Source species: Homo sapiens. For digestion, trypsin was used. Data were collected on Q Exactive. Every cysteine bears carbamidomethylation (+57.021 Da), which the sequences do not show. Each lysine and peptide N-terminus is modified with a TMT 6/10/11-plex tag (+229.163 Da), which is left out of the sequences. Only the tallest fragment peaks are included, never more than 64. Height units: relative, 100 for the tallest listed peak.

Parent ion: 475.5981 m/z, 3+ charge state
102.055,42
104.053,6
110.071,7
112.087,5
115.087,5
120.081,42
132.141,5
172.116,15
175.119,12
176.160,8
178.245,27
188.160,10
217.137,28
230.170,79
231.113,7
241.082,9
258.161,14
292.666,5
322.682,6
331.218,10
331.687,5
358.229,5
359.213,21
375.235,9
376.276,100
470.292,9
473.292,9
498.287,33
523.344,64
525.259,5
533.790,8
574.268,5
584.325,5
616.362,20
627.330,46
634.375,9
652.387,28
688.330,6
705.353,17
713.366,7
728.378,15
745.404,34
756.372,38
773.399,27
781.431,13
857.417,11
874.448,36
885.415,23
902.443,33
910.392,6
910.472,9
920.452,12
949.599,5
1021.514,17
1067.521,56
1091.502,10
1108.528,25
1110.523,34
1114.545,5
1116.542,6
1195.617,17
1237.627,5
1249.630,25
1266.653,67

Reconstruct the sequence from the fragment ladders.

Since the precursor at m/z 475.5981 has charge 3+, its neutral mass is 1423.772 Da.

From a start of water plus a proton (19.018), the y ions read from the C-terminal end:
y1 376.276: +357.258 = K(+229.16)
y2 523.344: +147.068 = F
y3 652.387: +129.043 = E
y4 781.431: +129.044 = E
y5 910.472: +129.041 = E
Last y ion to whole peptide (MH+): 514.31 = perhaps E + R, or V + W, after taking off the terminal +229.16 (order unknown)

b ladder, read from the N-terminal end, beginning with a proton (1.007):
b1 359.213: +358.206 = E with the terminal +229.16
b 773.399: +414.186 = a gap, not read here
b 902.443: +129.044 = E
From: last b ion; to: whole peptide (MH+ - H2O); difference: 504.33 = perhaps F + K(+229.16) (order unknown)

Across the two ladders, b 359.213 to the complement of y 910.472: 156.10 = R

matched_peptide = EREEEFK; calculated_mass = 1423.771 Da.

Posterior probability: 99%
Interpreted peaks: 376.276 = y1; 523.344 = y2; 652.387 = y3; 781.431 = y4; 910.472 = y5; 533.790 = y6 2+; 359.213 = b1; 258.161 = b2 2+; 322.682 = b3 2+; 773.399 = b4; 902.443 = b5; 525.259 = b6 2+; 634.375 = y3-H2O; 498.287 = b2-NH3; 627.330 = b3-NH3; 756.372 = b4-NH3; 885.415 = b5-NH3; 331.218 = a1; 616.362 = a3; 745.404 = a4; 874.448 = a5; 102.055 = E immonium; 112.087 = R-NH3 immonium; 120.081 = F immonium; 230.170 = whole tag